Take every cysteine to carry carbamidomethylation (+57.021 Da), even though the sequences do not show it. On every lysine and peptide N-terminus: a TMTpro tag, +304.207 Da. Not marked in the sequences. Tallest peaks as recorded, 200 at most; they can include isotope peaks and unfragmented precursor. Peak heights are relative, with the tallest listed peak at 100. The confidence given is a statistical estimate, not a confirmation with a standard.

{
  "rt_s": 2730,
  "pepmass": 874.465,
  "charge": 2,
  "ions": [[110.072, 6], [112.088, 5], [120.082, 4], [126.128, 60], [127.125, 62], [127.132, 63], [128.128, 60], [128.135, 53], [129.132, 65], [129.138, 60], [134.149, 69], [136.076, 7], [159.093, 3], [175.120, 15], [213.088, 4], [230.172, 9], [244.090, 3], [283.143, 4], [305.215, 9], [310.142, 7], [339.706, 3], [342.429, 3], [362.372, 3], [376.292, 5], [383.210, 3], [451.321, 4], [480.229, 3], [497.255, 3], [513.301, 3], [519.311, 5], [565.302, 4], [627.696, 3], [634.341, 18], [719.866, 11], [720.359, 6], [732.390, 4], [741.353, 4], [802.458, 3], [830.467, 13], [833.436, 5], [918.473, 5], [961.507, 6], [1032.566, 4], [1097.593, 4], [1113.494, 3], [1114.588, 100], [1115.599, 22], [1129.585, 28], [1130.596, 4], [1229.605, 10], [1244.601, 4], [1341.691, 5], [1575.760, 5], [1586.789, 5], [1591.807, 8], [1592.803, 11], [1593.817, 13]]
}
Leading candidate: VDDPVWNMQIAR
Probability: 90%
Competing matches: -
Molecular formula: C71[13C]7H123N19[15N]2O22S
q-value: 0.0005
Protein's organism: Mus musculus
Precursor neutral mass: 1746.915 Da
Peak identities: y1 at 175.120 | y6 at 732.390 | y7 at 918.473 | y9 at 1114.588 | y10 at 1229.605 | b2 at 519.311 | b3 at 634.341 | b5 at 830.467 | b8-NH3 at 1244.601 | a1 at 376.292 | internal-DP at 213.088 | internal-PVW at 383.210 | internal-PVWN at 497.255 | immonium R-NH3 at 112.088 | immonium W at 159.093 | intact tag at 305.215 | reporter ion at 126.128 | reporter ion at 127.125 | reporter ion at 127.132 | reporter ion at 128.128 | reporter ion at 128.135 | reporter ion at 129.132 | reporter ion at 129.138 | reporter ion at 134.149 | y9 isotope at 1115.599

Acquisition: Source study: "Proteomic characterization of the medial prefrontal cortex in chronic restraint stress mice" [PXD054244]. Sample from Mus musculus. The proteins were cleaved with trypsin. The instrument used was Orbitrap Fusion Lumos.